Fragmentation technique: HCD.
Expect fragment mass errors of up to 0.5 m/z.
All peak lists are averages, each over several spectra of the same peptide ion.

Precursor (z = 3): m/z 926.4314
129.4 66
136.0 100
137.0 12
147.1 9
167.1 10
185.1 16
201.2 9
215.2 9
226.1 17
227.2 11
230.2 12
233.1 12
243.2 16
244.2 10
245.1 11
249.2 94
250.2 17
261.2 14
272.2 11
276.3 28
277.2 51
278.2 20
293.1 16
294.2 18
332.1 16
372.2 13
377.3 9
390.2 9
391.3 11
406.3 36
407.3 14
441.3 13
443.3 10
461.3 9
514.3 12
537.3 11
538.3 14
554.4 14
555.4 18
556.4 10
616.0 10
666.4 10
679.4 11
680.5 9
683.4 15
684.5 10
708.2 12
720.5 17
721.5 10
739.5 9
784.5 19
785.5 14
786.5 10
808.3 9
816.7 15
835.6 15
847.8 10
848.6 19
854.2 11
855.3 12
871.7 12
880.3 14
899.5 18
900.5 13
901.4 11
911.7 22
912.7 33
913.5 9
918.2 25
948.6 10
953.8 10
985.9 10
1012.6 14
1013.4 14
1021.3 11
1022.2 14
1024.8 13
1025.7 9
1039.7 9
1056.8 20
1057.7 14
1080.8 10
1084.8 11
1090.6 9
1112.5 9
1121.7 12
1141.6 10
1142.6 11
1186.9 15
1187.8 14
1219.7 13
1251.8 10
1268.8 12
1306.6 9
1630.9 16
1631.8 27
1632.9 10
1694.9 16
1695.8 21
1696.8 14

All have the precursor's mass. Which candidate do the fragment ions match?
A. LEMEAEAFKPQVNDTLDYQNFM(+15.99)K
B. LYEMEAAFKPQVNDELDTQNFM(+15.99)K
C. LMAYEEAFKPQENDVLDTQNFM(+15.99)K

B. Matching the b and y ions to the spectrum gives 11 for A, 23 for B and 18 for C.

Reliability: confident
Matched peaks:
mz,ion
136.0,immonium Y
249.2,a2
277.2,b2
406.3,b3
276.3,y2-H2O
1695.8,y14 M+1
1056.8,y18^2
784.5,y6
899.5,y7
555.4,y4
294.2,y2
1694.9,y14
683.4,y5
1186.9,y20^2
538.3,y4-NH3
407.3,b3 M+1
1012.6,y8
441.3,y3
900.5,y7 M+1
537.3,b4
1021.3,y17^2
666.4,b5
1141.6,y9
147.1,y1